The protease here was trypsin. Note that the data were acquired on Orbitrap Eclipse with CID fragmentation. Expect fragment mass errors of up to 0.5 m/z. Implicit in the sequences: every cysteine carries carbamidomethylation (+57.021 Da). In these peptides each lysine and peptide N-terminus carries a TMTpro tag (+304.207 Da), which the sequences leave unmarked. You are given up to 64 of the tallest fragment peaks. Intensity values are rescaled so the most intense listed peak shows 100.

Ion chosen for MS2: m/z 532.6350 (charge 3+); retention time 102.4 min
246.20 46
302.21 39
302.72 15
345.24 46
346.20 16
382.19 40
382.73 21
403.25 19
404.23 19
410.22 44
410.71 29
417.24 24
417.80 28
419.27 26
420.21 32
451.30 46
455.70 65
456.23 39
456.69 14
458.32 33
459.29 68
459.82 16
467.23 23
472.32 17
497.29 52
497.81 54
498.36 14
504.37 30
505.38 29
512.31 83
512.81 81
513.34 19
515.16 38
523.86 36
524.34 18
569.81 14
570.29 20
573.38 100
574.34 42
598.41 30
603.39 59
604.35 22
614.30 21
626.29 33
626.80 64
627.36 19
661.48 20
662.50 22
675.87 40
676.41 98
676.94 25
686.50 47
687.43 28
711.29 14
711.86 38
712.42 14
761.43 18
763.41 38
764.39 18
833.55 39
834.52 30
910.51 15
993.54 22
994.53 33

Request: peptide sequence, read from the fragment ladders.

Precursor m/z 532.6350, charge 3+, neutral mass 1594.883 Da.

y ions read from the C-terminal end; the starting point is water plus a proton (19.018):
y2 246.20: +227.18 = a mass that would fit A + R, or L/I + N, or Q + V
y3 345.24: +99.04 = V
y4 458.32: +113.08 = L/I
y5 573.38: +115.06 = D
y6 686.50: +113.12 = L/I
y7 833.55: +147.05 = F
y8 993.54: +159.99 = C(+57.02)
Gap between the last y ion and the whole peptide (MH+): 602.35 = residues not identified by this step

From a start of one proton (1.007), the b ions read from the N-terminal end:
b1 419.27: +418.26 = N with the terminal +304.21
b3 603.39: +184.12 = a mass that would fit A + L/I, or P + S
b4 763.41: +160.02 = C(+57.02)
b5 910.51: +147.10 = F

Putting the steps together: N[184.12 Da]CFLDLV[227.18 Da]. This is not a full sequence. Any L could be I.

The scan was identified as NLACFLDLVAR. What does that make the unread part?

- LA: calculated 184.121, observed 184.12
- AR: calculated 227.138, observed 227.18
Calculated mass 1594.883 Da; observed 1594.883 Da.

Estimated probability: 99%
Fragment annotation:
m/z 246.20: y2
m/z 345.24: y3
m/z 458.32: y4
m/z 573.38: y5
m/z 686.50: y6
m/z 833.55: y7
m/z 417.24: y7++
m/z 993.54: y8
m/z 497.29: y8++
m/z 419.27: b1
m/z 603.39: b3
m/z 763.41: b4
m/z 910.51: b5
m/z 455.70: b5++
m/z 512.31: b6++
m/z 570.29: b7++
m/z 626.80: b8++
m/z 675.87: b9++
m/z 711.86: b10++
m/z 504.37: a2
m/z 574.34: y5 13C
m/z 604.35: b3 13C
m/z 764.39: b4 13C